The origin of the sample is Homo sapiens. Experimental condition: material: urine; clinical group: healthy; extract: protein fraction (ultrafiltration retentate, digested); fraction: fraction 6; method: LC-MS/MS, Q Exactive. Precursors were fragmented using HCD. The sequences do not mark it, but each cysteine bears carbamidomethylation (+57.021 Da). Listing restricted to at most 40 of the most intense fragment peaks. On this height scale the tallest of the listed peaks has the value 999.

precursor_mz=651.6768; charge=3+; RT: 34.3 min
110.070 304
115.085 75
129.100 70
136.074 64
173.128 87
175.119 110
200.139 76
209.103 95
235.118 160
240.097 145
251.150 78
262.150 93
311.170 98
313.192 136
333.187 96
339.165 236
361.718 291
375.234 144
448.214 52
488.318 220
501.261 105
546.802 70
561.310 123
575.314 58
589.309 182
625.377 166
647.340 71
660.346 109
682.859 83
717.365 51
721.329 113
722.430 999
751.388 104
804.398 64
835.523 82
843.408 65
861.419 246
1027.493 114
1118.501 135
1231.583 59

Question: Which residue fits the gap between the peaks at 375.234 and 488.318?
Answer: Between the peaks lies a gap of 113.084, matching leucine or isoleucine (L/I), for which the residue mass is 113.084.

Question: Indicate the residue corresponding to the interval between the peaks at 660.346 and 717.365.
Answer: The separation is 57.019, consistent with glycine (G) at residue mass 57.021.

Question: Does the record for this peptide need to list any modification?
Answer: Yes. On the peptide: cyclisation to pyroglutamate on the N-terminus.

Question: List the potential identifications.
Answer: (pyro)-QQVLHAGSGPCLPHLLSR
P(correct): 0.99

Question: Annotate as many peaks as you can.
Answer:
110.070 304 H immonium
115.085 75 unknown
129.100 70 unknown
136.074 64 unknown
173.128 87 unknown
175.119 110 y1
200.139 76 unknown
209.103 95 int(HA)
235.118 160 int(PH)
240.097 145 b2
251.150 78 int(LH)
262.150 93 y2
311.170 98 a3
313.192 136 y5++
333.187 96 unknown
339.165 236 b3
361.718 291 y6++
375.234 144 y3
448.214 52 unknown
488.318 220 y4
501.261 105 unknown
546.802 70 y9++
561.310 123 a5
575.314 58 y10++
589.309 182 b5
625.377 166 y5
647.340 71 y12++
660.346 109 b6
682.859 83 y13++
717.365 51 b7
721.329 113 unknown
722.430 999 y6
751.388 104 y14++
804.398 64 b8
835.523 82 unknown
843.408 65 b9-H2O
861.419 246 b9
1027.493 114 unknown
1118.501 135 b11
1231.583 59 b12

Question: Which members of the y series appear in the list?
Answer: y1, y2, y3, y4, y5, y6, y9, y10, y12, y13 and y14.

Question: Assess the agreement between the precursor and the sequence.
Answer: Calculation gives m/z 651.6756, hence an error of +1.8 ppm.

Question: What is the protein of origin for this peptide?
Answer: Alpha-2-antiplasmin (SERPINF2, P08697), residues 133 to 150.

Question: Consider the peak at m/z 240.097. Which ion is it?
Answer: m/z 240.097: b2, the first 2 residues (QQ), charge 1+.